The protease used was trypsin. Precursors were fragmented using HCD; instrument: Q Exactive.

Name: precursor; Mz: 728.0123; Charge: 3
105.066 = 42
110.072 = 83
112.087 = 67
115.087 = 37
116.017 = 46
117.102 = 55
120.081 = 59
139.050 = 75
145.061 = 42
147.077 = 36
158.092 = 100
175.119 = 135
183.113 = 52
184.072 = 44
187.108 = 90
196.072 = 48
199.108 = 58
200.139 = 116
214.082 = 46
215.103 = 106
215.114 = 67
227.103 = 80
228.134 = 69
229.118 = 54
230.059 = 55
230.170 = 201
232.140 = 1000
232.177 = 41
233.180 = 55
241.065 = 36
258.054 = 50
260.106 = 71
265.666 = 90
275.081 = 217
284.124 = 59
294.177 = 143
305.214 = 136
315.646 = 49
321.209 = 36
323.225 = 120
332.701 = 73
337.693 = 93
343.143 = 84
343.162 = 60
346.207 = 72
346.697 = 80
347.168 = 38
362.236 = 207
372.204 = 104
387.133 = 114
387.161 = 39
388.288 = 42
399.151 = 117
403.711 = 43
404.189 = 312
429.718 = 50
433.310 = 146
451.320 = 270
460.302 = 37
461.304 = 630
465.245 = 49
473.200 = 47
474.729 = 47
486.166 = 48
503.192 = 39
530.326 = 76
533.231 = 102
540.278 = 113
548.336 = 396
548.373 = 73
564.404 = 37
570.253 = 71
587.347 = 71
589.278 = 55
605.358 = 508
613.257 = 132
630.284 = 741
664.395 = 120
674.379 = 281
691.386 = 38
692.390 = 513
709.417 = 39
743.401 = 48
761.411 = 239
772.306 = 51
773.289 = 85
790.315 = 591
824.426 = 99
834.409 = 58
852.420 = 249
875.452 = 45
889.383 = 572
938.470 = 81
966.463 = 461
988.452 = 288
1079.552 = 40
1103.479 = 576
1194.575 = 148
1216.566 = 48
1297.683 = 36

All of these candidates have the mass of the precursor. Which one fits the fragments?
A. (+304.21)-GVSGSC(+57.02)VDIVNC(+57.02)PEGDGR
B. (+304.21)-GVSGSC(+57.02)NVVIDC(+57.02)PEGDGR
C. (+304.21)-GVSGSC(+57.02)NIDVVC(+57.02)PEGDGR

Final answer: C, (+304.21)-GVSGSC(+57.02)NIDVVC(+57.02)PEGDGR.

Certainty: 99%
What each peak is:
232.140,y_2
630.284,y_6
461.304,b_2
790.315,y_7
1103.479,y_10
889.383,y_8
692.390,b_5
605.358,b_4
966.463,b_7
548.336,b_3
404.189,y_4
988.452,y_9
674.379,b_5-H2O
852.420,b_6
275.081,int. C(+57.02)N
362.236,b_1
1194.575,b_9
433.310,a_2
305.214,tag ion
175.119,y_1
613.257,y_6-NH3
664.395,a_5
399.151,int. PEGD
200.139,int. NI-CO
387.133,int. C(+57.02)PE
215.103,int. DV
533.231,y_5
158.092,y_1-NH3
824.426,a_6
187.108,int. VS
773.289,y_7-NH3
938.470,a_7
227.103,int. PE
530.326,b_3-H2O
587.347,b_4-H2O
260.106,int. VC(+57.02)
228.134,int. NI
215.114,y_2-NH3
112.087,imm R-NH3
343.162,int. NID
284.124,int. PEG
834.409,b_6-H2O
199.108,int. PE-CO
229.118,int. ID
772.306,y_7-H2O
315.646,y_6++
1216.566,y_11
145.061,int. SG
1079.552,b_8
503.192,int. C(+57.02)NID
387.161,y_4-NH3
347.168,y_3